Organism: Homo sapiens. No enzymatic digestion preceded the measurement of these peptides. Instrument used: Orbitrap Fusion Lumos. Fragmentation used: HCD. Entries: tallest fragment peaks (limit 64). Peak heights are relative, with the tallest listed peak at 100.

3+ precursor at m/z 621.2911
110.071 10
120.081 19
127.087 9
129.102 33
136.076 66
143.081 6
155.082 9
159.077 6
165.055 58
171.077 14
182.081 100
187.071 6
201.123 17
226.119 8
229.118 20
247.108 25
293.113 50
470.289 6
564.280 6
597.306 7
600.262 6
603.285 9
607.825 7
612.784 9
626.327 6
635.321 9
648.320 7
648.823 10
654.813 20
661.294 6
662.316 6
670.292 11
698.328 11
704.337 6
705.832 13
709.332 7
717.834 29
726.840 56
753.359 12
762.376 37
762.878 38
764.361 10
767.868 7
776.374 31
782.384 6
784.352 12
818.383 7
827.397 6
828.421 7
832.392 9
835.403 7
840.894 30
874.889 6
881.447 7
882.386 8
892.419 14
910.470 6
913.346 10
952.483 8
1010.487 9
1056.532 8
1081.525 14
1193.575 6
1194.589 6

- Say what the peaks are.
  110.071,immonium H
136.076,immonium Y
182.081,y1
201.123,a2
229.118,b2
293.113,y2-H2O
600.262,b5
654.813,b12++
698.328,b13++
717.834,b14-H2O++
726.840,b14++
776.374,b15++
840.894,b16++
874.889,y16++
1056.532,b10

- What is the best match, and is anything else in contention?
  LDENQAKGSLHDSGVEY, probability 99%

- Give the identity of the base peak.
  m/z 182.081: y1, the last residue (Y), charge 1+.

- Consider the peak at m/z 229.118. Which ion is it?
  m/z 229.118 is due to b2, that is, the first 2 residues (LD), charge 1+.

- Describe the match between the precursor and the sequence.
  The calculated m/z comes out at 621.2903, for an error of +1.3 ppm.